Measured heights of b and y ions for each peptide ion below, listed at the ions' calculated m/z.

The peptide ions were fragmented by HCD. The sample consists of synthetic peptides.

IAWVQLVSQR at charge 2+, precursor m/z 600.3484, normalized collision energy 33
175.119:80 y1
185.128:140 b2
303.178:30 y2
371.208:260 b3
390.210:260 y3
470.276:40 b4
489.278:290 y4
598.335:40 b5
602.362:380 y5
730.421:999 y6
829.489:649 y7
1015.568:290 y8
1086.605:140 y9

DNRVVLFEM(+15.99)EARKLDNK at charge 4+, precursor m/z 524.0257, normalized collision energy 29
147.113:70 y1
243.127:50 b4^2
261.156:230 y2
292.661:70 b5^2
349.203:50 b6^2
376.183:20 y3
386.178:160 b3
417.212:20 y10^3
422.754:50 y7^2
466.234:200 y11^3
485.247:529 b4
487.275:40 y8^2
489.267:20 y4
503.929:90 y12^3
560.793:220 y9^2
584.315:789 b5
611.649:130 b15^3
622.008:130 y15^3
625.314:539 y10^2
697.399:370 b6
698.848:999 y11^2
755.390:529 y12^2
804.924:40 y13^2
844.468:50 b7
973.510:20 b8

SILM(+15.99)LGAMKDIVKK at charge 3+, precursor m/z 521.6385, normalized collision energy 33
147.113:190 y1
201.123:340 b2
275.208:120 y2
314.207:40 b3
374.276:40 y3
431.265:10 y7^2
461.243:20 b4
466.784:20 y8^2
481.264:10 b9^2
487.360:60 y4
495.294:90 y9^2
551.836:210 y10^2
602.387:50 y5
625.354:310 y11^2
644.854:20 b12^2
681.896:999 y12^2
730.482:40 y6
738.438:10 y13^2
861.523:50 y7
932.560:30 y8
989.581:130 y9
1102.665:120 y10

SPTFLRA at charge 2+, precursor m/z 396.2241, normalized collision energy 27
185.092:200 b2
246.156:40 y2
253.658:40 y4^2
286.140:30 b3
304.182:20 y5^2
351.700:20 b6^2
352.708:549 y6^2
359.240:250 y3
506.309:549 y4
607.356:999 y5
704.409:90 y6

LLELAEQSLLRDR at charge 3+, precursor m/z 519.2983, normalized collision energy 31
175.119:50 y1
227.175:120 b2
356.218:40 b3
444.257:40 y7^2
508.778:60 y8^2
544.296:200 y9^2
600.838:310 y10^2
665.360:999 y11^2
721.902:240 y12^2

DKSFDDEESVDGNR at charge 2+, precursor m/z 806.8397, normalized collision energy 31
175.119:120 y1
244.129:629 b2
289.162:30 y2
331.161:310 b3
346.183:999 y3
461.210:290 y4
478.230:140 b4
560.279:130 y5
593.257:270 b5
647.311:460 y6
708.284:150 b6
749.326:340 y13^2
776.353:350 y7
837.326:60 b7
905.396:529 y8
966.369:60 b8
1020.423:629 y9
1053.401:30 b9
1135.450:659 y10
1152.469:30 b10
1267.496:120 b11
1282.518:569 y11
1369.550:929 y12

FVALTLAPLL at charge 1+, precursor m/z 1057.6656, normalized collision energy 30
245.186:91 y2
247.144:202 b2
318.181:474 b3
342.239:999 y3
413.276:474 y4
431.265:404 b4
532.313:908 b5
645.397:383 b6
716.434:252 b7

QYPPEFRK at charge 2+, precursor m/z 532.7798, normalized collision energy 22
147.113:40 y1
292.129:390 b2
387.219:929 y6^2
389.182:40 b3
450.282:50 y3
459.727:40 b7^2
468.751:20 y7^2
676.378:120 y5
773.430:999 y6

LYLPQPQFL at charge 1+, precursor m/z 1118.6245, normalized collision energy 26
277.155:60 b2
390.239:50 b3
504.282:999 y4
615.350:120 b5
632.340:20 y5
729.393:999 y6
840.461:50 b7
842.477:190 y7
987.530:110 b8

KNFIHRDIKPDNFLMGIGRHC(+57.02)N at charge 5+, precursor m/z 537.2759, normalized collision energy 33
133.061:828 y1
243.145:114 b2
293.091:628 y2
322.140:143 y5^2
353.173:29 y9^3
378.682:171 y6^2
390.214:86 b3
398.732:29 b6^2
407.193:514 y7^2
417.244:57 b10^3
430.150:143 y3
455.586:200 b11^3
456.246:285 b7^2
472.713:999 y8^2
493.600:86 b12^3
510.903:257 y13^3
512.788:342 b8^2
529.255:599 y9^2
542.623:314 b13^3
553.601:57 y14^3
576.835:200 b9^2
580.318:143 b14^3
586.251:57 y4
602.789:257 y10^2
643.273:713 y5
659.811:143 y11^2
682.875:114 b11^2
727.358:114 y18^3
739.897:86 b12^2
756.357:143 y6
765.851:285 y13^2
813.378:571 y7
869.973:57 b14^2
911.485:29 b7
944.419:285 y8
1024.569:114 b8
1057.503:57 y9

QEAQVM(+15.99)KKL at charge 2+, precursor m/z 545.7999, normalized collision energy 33
132.102:140 y1
258.108:420 b2
260.197:779 y2
329.146:589 b3
388.292:340 y3
417.249:310 y7^2
480.253:480 b8^2
535.327:500 y4
634.396:569 y5
762.454:250 y6
833.491:999 y7
962.534:220 y8

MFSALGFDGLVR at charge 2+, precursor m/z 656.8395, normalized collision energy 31
175.119:70 y1
274.187:20 y2
279.116:270 b2
366.148:250 b3
437.185:80 b4
438.751:30 y8^2
444.293:250 y4
474.269:40 y9^2
550.269:30 b5
559.320:110 y5
591.319:20 y11^2
706.388:140 y6
763.410:999 y7
876.494:719 y8
947.531:230 y9
1034.563:579 y10
1181.631:80 y11

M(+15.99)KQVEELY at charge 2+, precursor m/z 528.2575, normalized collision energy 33
182.081:999 y1
276.138:140 b2
295.165:220 y2
316.657:60 b5^2
381.179:100 b6^2
404.196:160 b3
503.265:150 b4
632.307:200 b5
761.350:639 b6
874.434:150 b7